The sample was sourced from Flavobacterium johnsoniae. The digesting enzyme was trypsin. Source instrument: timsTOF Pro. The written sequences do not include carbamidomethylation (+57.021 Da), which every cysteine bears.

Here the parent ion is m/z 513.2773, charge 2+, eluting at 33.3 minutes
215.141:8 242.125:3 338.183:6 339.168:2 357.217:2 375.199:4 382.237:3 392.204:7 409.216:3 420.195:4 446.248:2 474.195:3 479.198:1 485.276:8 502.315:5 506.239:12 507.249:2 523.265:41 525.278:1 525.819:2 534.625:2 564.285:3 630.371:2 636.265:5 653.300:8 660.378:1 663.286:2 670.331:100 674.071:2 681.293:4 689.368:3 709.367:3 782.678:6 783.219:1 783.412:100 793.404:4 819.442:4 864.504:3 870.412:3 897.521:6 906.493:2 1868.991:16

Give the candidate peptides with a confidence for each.
EIIFNAYR
How sure: 0.99

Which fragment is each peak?
y5 (670.331), y6 (783.412), y4 (523.265), y4-NH3 (506.239), y5-NH3 (653.300), a2 (215.141), b4-H2O (485.276), y6(2+) (392.204), y2 (338.183), IFN internal (375.199), y3 (409.216)